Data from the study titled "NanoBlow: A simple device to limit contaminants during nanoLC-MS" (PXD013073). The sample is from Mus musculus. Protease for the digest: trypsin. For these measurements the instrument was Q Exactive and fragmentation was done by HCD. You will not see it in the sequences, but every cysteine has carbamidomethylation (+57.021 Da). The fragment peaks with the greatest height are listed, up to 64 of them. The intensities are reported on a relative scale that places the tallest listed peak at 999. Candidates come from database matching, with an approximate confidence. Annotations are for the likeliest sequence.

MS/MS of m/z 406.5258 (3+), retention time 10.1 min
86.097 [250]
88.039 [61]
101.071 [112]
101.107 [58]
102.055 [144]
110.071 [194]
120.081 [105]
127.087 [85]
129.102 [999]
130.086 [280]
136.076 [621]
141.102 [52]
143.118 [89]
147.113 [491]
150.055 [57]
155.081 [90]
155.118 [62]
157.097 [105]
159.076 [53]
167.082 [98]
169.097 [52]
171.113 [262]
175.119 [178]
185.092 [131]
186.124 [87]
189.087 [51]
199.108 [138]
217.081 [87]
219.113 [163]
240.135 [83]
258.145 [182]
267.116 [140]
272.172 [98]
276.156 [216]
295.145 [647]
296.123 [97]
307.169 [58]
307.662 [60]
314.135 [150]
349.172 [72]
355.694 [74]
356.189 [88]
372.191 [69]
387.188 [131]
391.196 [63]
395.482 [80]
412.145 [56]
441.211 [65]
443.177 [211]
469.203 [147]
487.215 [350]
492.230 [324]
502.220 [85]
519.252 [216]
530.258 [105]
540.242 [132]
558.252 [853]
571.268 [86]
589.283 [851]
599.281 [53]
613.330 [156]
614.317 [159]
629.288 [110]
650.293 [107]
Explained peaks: 147.113 [y1]; 276.156 [y2]; 492.230 [y4]; 589.283 [y5]; 295.145 [y5^2]; 186.124 [b2]; 372.191 [b4]; 487.215 [b5]; 558.252 [b6]; 629.288 [b7]; 129.102 [y1-H2O]; 130.086 [y1-NH3]; 258.145 [y2-H2O]; 387.188 [y3-H2O]; 571.268 [y5-H2O]; 169.097 [b2-NH3]; 469.203 [b5-H2O]; 540.242 [b6-H2O]; 101.107 [a1]; 530.258 [a6]; 157.097 [int. PS-CO]; 167.082 [int. PS-H2O]; 185.092 [int. PS]; 189.087 [int. SE-CO]; 217.081 [int. SE]; 240.135 [int. AAP]; 296.123 [int. PSE-H2O]; 314.135 [int. PSE]; 443.177 [int. PSEE]; 88.039 [Imm-D]; 102.055 [Imm-E]
Interpretation: KGEGDAAPSEEK
Confidence: very strong
Mods: none
Chemical formula: C49H80N14O22
Monoisotopic mass: 1216.5572 Da
Intensity explained: 64%
Bond coverage: 8 of 11
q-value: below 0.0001
Protein match: Neuromodulin (Gap43, P06837)
Position in protein: 114-125
Order taken from the database: K1-G2, E3-G4, S9-E10